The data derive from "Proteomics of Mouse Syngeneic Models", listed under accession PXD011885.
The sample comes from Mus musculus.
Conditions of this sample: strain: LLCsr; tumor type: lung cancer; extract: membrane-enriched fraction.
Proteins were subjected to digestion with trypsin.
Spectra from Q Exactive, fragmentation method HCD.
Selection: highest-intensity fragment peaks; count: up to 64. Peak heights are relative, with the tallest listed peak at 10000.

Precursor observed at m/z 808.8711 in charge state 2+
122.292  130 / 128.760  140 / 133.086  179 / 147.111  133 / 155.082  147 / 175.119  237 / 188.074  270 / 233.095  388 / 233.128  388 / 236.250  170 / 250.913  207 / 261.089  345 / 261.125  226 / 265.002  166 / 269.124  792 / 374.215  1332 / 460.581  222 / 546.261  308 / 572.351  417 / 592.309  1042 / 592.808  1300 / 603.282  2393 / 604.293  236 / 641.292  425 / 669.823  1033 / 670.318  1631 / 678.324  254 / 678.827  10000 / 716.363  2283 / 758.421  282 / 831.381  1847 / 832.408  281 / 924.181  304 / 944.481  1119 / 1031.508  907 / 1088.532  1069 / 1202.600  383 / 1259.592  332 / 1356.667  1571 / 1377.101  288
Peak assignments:
- y1 +R, 175.12
- y4 +AAG, 374.22
- y6 +GD, 546.26
- y7 +G, 603.28
- y8 +L, 716.36
- y9 +D, 831.38
- y10 +L, 944.48
- y11 +S, 1031.51
- y12 +G, 1088.53
- y14 +GN, 1259.59
- y15++ +P, 678.83
- b2 +ME, 261.09
- y15-H2O++, 669.82
- y15-NH3++, 670.32
- a2, 233.10
- int(PG), 155.08
- int(PGN), 269.12
Leading candidate: MEPGNGSLDLGGDAAGR
Reliability: confident
Runners-up: n/a
Modifications: none
Error: +1.0 ppm
Bonds covered: 11 of 16
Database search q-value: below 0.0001
Species: Mus musculus
Stretches of unproven order: M1-E2, G4-N5, G12-D13, A14-G16